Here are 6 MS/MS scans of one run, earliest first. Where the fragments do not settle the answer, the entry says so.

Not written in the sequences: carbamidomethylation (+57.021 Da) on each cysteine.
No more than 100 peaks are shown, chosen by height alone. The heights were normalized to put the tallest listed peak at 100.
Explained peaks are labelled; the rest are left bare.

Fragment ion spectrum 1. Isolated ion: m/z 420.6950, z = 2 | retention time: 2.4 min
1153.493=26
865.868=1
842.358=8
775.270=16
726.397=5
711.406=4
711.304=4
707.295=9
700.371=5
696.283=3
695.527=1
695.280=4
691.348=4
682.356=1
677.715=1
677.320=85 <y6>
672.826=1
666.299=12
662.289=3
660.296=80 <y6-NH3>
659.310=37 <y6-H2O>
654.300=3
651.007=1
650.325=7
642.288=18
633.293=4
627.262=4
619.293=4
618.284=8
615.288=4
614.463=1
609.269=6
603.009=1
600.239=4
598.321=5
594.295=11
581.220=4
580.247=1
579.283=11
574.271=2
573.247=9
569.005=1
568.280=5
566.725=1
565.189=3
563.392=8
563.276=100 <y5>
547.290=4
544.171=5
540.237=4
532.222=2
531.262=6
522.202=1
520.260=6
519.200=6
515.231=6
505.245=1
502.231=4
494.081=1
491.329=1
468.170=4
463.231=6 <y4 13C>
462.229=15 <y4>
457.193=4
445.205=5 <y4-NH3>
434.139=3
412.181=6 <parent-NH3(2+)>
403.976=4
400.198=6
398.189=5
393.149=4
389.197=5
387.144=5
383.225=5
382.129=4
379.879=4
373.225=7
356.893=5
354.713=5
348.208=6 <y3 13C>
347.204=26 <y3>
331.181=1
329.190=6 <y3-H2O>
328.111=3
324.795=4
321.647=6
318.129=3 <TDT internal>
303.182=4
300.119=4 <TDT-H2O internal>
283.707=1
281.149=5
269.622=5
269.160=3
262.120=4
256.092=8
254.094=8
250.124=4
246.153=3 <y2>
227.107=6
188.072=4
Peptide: YNTDTAR
Certainty: secure, 99%

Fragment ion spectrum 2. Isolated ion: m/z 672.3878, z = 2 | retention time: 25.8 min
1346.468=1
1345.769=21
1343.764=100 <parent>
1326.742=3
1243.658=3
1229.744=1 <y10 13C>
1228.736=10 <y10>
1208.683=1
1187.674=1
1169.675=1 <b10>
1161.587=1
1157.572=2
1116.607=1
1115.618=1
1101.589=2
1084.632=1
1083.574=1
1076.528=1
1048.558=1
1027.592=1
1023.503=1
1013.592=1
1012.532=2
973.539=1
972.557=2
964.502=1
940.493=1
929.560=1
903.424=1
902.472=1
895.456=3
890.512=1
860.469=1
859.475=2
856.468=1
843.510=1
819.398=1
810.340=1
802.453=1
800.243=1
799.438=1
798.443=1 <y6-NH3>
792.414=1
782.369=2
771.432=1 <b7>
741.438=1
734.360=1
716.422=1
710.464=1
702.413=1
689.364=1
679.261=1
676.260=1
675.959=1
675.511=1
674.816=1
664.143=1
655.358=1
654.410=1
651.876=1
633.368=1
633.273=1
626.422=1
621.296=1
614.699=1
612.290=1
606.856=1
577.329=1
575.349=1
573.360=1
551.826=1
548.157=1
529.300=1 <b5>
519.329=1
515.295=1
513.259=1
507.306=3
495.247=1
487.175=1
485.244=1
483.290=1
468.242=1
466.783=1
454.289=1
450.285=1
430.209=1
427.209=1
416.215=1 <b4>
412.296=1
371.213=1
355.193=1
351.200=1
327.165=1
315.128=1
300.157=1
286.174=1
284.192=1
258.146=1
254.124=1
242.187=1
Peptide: DKATLIEEIRR
Certainty: uncertain, 60%

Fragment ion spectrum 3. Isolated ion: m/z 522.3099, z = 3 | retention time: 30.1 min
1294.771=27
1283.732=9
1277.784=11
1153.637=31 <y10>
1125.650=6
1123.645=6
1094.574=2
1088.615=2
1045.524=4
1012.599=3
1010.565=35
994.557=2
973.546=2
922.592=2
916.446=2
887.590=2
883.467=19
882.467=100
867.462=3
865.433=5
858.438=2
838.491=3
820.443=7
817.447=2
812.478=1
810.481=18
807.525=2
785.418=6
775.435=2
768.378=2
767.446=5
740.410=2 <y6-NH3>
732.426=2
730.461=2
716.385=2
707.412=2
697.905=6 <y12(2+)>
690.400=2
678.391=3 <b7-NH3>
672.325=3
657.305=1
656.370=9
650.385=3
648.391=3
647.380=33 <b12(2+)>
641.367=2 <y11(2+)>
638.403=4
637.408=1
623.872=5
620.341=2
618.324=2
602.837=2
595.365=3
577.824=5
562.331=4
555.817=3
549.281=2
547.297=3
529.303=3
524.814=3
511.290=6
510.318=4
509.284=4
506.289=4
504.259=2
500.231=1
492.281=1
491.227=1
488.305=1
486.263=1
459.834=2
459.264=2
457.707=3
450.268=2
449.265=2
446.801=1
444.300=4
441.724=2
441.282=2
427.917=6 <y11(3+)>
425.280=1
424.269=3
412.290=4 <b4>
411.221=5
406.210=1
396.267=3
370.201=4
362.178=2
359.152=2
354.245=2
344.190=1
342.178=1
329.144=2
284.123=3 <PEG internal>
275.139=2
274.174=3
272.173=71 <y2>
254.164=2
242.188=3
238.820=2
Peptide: GILKPEGLLTRDPR
Certainty: probable, 90%
Protein match: Small ribosomal subunit protein uS9 (rpsI, A0A1M6R974) | Position in protein: 94-107

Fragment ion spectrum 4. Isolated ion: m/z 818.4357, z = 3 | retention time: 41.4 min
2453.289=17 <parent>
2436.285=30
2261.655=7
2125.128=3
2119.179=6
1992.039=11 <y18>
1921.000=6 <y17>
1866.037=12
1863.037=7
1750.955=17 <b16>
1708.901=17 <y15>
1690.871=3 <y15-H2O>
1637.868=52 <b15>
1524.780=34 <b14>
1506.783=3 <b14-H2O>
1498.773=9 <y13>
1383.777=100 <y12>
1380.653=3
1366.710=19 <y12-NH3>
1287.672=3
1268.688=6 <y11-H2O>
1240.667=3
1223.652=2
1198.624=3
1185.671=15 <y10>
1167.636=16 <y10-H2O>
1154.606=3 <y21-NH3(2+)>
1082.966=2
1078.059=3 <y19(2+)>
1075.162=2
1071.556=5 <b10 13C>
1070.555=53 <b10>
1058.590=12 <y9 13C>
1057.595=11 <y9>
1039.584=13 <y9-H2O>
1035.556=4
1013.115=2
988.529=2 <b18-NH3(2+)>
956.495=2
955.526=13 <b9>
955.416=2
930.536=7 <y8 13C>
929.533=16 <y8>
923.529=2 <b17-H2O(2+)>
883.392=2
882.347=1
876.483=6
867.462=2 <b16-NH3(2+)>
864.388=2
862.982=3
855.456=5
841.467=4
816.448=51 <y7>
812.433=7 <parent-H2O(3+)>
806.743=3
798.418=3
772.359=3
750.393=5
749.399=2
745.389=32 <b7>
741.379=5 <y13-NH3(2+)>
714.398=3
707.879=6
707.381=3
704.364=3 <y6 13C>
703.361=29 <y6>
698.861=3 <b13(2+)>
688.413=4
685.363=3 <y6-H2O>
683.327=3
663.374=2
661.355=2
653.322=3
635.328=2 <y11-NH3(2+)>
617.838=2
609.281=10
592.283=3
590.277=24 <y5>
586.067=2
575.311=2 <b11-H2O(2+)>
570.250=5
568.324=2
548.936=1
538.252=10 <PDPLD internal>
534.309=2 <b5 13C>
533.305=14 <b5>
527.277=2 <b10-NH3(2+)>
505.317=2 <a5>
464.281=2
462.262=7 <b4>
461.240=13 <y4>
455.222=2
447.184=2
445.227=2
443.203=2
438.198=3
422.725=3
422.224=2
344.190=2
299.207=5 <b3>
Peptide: KAVYAPDPLDPTQQILIEEGQK
Certainty: secure, 99%
Protein match: DUF3078 domain-containing protein (Fjoh_1522, A5FJS1) | Position in protein: 204-225

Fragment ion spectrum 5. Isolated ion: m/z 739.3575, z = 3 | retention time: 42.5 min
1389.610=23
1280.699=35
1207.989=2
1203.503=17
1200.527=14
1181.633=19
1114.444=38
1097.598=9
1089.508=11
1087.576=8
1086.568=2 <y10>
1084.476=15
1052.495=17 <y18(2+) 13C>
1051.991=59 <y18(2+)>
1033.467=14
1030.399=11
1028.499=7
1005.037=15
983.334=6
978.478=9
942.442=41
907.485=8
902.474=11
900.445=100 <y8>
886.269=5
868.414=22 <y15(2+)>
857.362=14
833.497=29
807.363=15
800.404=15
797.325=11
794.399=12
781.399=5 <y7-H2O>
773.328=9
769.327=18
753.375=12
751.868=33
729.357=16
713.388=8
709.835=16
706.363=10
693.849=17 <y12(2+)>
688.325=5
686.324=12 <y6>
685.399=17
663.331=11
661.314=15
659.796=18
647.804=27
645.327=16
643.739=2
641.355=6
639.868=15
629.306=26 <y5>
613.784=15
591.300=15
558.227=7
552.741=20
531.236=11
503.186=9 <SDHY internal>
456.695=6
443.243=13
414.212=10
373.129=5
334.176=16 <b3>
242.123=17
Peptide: LGYFFSDHYSVTIGVDHMK
Certainty: probable, 90%
Protein match: Outermembrane protein (SAMN05444388_10461, A0A1M5M656) | Position in protein: 94-112

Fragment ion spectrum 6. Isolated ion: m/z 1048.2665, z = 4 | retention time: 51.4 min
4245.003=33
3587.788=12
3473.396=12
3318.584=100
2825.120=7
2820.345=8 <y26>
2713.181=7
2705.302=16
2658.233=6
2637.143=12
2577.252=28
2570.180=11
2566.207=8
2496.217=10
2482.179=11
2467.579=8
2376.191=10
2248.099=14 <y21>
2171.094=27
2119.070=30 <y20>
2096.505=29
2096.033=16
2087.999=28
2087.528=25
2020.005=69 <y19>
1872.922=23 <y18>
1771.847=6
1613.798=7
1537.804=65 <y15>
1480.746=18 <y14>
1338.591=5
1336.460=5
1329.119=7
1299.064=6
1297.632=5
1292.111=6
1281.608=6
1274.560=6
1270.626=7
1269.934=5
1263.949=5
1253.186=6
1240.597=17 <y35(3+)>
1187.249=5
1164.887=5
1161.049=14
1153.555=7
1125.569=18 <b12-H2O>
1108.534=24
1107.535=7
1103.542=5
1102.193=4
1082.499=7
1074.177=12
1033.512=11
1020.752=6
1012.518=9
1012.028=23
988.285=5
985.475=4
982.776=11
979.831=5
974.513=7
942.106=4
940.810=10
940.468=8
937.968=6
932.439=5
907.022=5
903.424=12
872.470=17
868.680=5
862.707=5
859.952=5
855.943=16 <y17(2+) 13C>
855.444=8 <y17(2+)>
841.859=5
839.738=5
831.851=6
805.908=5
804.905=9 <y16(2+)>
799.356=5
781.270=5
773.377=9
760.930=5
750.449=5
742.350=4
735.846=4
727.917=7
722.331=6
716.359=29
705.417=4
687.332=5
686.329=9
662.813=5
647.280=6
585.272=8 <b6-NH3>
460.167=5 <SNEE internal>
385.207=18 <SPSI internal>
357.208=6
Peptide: NGLVSMLGVTNGNLNQSNEEVFYTAGPNTNTTHSPSILAK
Certainty: probable, 90%
Protein match: Porin (Fjoh_1779, A5FJ03) | Position in protein: 215-254

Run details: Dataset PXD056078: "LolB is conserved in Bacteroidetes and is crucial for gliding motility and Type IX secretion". The biological material was derived from Flavobacterium johnsoniae. Cleaved with trypsin. MS instrument: timsTOF Pro.